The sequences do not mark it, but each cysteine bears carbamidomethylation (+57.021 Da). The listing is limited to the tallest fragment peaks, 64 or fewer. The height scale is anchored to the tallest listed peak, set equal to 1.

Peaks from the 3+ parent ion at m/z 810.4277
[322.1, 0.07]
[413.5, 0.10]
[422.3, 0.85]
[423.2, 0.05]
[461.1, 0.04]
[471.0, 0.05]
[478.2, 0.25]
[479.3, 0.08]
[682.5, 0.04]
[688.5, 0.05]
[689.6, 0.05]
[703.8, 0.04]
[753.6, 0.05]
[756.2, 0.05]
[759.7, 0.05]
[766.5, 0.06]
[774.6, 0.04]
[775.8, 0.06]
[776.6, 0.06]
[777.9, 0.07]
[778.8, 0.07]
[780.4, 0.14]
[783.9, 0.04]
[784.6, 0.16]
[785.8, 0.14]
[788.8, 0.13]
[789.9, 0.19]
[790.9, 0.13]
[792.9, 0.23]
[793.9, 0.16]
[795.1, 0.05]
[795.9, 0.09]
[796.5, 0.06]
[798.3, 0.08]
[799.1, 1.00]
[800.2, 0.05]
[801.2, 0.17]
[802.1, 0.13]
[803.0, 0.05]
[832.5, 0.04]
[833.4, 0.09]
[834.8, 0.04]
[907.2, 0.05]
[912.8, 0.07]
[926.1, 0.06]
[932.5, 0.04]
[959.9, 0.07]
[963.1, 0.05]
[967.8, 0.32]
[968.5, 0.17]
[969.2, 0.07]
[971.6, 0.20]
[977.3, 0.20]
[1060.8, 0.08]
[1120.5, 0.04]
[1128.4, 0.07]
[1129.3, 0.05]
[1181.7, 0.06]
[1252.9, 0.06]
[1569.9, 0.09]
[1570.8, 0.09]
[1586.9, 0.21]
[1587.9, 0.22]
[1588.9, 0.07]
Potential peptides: not identified
Neutral mass: 2428.261 Da

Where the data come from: The sample is from Mus musculus. Sample details: strain: 4T1; material: extracellular vesicles; treatment: vehicle (cremophor); time: 72 h; medium: EV-depleted medium with 5% FBS. Data were collected on LTQ Orbitrap Elite. MS2 resolution: low (0.5 m/z tolerance).